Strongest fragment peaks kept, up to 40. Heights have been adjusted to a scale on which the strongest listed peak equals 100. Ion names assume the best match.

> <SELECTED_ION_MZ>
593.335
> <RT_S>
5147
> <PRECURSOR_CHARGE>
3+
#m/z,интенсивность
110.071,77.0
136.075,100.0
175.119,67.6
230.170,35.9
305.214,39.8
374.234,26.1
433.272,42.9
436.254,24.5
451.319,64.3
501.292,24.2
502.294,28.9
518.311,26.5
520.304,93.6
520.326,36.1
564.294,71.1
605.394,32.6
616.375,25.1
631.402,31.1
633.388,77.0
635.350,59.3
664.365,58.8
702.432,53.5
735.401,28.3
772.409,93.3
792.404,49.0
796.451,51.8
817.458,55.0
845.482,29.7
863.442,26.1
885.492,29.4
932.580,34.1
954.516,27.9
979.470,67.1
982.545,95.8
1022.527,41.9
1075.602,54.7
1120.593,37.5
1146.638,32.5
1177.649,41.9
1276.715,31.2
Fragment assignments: 175.119 (y1+), 520.326 (y4+), 635.350 (y5+), 772.409 (y6+), 885.492 (y7+), 982.545 (y8+), 433.272 (b1+), 520.304 (b2+), 633.388 (b3+), 796.451 (b4+), 664.365 (y11-H2O++), 502.294 (b2-H2O+), 605.394 (a3+), 110.071 (imm H), 136.075 (imm Y), 305.214 (whole tag)
Potential peptides:
  (tmtpro)-QSIYPLHDVFVR | 99%
Mods: a TMTpro tag on the N-terminus
Calculated monoisotopic mass: 1776.9847 Da
Explained intensity: 51%
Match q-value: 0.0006
Observed mass: 1776.983 Da
Peptide ends: one end was not made by the enzyme
Order not shown by the fragments: V9-V11

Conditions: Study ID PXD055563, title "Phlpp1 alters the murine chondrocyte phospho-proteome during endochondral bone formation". The biological source of the sample is Mus musculus. Sample details: material: chondrocytes; extract: total protein (unenriched); fraction: 11. Enzyme used for proteolysis: trypsin. Mass spectrometer used: Orbitrap Fusion Lumos.